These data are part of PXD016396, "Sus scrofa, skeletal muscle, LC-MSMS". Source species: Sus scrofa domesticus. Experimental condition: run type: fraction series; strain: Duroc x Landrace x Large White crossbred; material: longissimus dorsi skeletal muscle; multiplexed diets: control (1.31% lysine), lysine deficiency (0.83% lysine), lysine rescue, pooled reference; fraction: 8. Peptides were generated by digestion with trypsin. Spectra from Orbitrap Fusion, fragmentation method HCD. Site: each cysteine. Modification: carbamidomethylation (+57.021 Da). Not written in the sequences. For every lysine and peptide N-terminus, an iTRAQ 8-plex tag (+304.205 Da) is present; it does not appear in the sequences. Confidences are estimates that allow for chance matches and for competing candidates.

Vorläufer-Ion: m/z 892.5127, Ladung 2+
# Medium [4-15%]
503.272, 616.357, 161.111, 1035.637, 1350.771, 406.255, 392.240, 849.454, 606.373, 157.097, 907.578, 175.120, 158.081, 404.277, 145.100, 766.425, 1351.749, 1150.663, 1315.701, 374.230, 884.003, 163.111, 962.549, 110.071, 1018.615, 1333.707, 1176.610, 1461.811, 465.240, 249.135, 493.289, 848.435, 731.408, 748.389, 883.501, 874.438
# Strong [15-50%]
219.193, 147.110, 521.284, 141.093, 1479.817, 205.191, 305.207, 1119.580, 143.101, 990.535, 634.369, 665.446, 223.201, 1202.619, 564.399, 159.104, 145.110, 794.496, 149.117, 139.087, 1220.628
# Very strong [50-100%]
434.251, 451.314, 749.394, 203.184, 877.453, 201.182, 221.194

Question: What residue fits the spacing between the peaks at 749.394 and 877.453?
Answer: The interval measures 128.059 and matches glutamine (Q), residue mass 128.059.

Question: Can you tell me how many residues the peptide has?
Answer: Peptide length = 10 residues.

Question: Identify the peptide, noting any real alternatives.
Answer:
1. ESLDQLETLK, probability 99%

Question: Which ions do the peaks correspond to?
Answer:
434.25 b1
451.31 y1
749.39 b4
877.45 b5
521.28 b2
1119.58 b7
990.54 b6
634.37 b3
665.45 y3
1202.62 b8-H2O
564.40 y2
794.50 y4
1220.63 b8
503.27 b2-H2O
616.36 b3-H2O
1035.64 y6
1350.77 y9
406.26 a1
849.45 a5
606.37 a3
907.58 y5
1150.66 y7
1315.70 b9-H2O
884.00 prec-NH3^2
1333.71 b9
493.29 a2
883.50 prec-H2O^2

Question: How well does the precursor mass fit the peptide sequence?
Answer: The deviation from the calculated m/z of 892.5167 is -4.5 ppm.

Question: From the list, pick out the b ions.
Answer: b1, b2, b3, b4, b5, b6, b7, b8 and b9.